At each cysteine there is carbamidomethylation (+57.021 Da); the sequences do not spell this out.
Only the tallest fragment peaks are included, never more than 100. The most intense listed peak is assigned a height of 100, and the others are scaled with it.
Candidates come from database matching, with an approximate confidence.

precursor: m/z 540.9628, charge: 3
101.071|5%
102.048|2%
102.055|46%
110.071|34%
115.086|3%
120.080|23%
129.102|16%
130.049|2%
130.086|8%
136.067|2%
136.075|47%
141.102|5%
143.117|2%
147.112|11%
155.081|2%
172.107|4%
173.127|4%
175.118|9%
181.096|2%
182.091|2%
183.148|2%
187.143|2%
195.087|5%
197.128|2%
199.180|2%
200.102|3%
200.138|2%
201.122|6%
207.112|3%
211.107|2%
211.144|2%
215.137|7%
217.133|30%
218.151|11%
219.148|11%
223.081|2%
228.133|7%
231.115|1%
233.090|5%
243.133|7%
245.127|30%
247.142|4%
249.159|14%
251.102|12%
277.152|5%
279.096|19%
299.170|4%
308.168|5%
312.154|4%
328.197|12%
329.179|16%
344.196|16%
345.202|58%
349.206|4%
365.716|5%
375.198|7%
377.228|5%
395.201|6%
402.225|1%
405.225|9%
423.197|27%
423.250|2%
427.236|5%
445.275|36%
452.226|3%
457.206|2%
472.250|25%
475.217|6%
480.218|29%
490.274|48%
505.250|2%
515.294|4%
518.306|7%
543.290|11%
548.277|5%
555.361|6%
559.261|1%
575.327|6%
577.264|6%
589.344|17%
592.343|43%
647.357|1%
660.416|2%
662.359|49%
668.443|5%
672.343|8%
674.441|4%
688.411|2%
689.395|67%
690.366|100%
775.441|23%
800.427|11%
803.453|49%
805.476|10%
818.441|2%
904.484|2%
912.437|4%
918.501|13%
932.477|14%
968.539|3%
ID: DGIHGPLLEPFVQAK
Confidence: 0.99
Other possibilities: nothing close
Mods: none
Molecular formula: C75H117N19O21
Precursor error: -0.4 ppm
Share of listed intensity explained: 74%
Backbone bonds with an ion: 10 of 14
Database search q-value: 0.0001
Source protein: Non-receptor tyrosine-protein kinase TYK2 (TYK2, P29597)
Measured neutral mass: 1619.867 Da
Peak identities: 101.071 (immonium Q); 102.055 (immonium E); 110.071 (immonium H); 120.080 (immonium F); 129.102 (y1-H2O); 130.086 (y1-NH3); 147.112 (y1); 155.081 (internal GP); 172.107 (internal QA-CO); 183.148 (internal PL-CO); 195.087 (internal HG); 200.102 (internal QA); 200.138 (y2-H2O); 201.122 (y2-NH3); 211.144 (internal PL); 215.137 (internal LE-CO); 217.133 (internal PF-CO); 218.151 (y2); 219.148 (internal FV-CO); 228.133 (internal VQ); 243.133 (internal LE); 245.127 (internal PF); 247.142 (internal FV); 299.170 (internal VQA); 328.197 (y3-H2O); 329.179 (y3-NH3); 344.196 (internal PFV); 345.202 (y6(2+)); 375.198 (internal FVQ); 395.201 (a4); 402.225 (b8(2+)); 405.225 (internal IHGP); 423.197 (b4); 445.275 (y4); 452.226 (a5); 472.250 (internal PFVQ); 480.218 (b5); 543.290 (internal PFVQA); 559.261 (b6-H2O); 575.327 (y5-NH3); 577.264 (b6); 592.343 (y5); 662.359 (a7); 672.343 (b7-H2O); 689.395 (y6); 690.366 (b7); 775.441 (a8); 800.427 (y7-H2O); 803.453 (b8); 818.441 (y7); 904.484 (a9); 932.477 (b9)

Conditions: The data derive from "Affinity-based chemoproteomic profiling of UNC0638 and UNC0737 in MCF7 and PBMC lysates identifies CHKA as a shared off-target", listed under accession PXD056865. Derived from Homo sapiens. Affinity-based chemoproteomics was used to find protein targets of the G9a/GLP inhibitor UNC0638 and its inactive control UNC0737. A biotinylated UNC0638 analogue on streptavidin beads enriched binders from MCF7 or PBMC lysates pre-incubated with DMSO, UNC0638 or UNC0737 as competitors. Sample details: strain: peripheral blood mononuclear cells; material: whole cell lysate; extract: affinity pull-down on immobilised UNC0965 (biotinylated UNC0638). Protein cleavage by trypsin. Data were collected on Q Exactive. Note that fragments of known charge are reported as if singly charged.